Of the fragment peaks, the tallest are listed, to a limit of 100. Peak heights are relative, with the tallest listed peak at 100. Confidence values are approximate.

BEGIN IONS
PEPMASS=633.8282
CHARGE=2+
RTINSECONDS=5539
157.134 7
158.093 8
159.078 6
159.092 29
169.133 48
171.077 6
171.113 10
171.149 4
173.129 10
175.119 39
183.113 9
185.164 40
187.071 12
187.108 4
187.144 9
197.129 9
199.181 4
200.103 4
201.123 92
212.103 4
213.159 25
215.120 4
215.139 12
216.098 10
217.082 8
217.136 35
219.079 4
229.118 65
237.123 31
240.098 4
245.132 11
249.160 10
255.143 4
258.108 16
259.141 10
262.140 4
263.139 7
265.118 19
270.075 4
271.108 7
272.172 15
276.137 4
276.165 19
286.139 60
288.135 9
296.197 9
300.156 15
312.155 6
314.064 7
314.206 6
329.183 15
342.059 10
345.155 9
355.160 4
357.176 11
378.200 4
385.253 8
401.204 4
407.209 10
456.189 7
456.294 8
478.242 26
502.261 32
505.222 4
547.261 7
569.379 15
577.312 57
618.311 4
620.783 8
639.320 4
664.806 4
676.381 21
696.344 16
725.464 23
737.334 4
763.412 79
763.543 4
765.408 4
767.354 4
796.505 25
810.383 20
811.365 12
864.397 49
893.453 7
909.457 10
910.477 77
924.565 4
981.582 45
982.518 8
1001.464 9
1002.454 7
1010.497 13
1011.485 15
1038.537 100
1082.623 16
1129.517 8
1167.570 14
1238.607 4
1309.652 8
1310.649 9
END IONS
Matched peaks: y10 1038.537; a2 201.123; y7 763.412; y8 910.477; b2 229.118; b3 286.139; y5 577.312; y1 175.119; y4 478.242; y6 676.381; y2 276.165; int. EGA 258.108; a4 329.183; y11 1167.570; int. EG 187.071; b4 357.176; y2-NH3 259.141; y3 407.209; int. VA 171.113; y1-NH3 158.093; y8-NH3 893.453; int. EG-CO 159.078; int. EGA-H2O 240.098; int. SV 187.108
Peptide call: VEGAFSVVAMTR - 0.99
Cleavages seen: 11 of 11
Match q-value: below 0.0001
From protein: Amidophosphoribosyltransferase (purF, Q5LQ19)
Species: Ruegeria pomeroyi

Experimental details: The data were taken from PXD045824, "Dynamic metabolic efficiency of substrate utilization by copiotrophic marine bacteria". Organisms in this study: Alteromonas macleodii and Ruegeria pomeroyi DSS-3. The enzyme used for digestion was trypsin. Mass spectrometer: Orbitrap Fusion.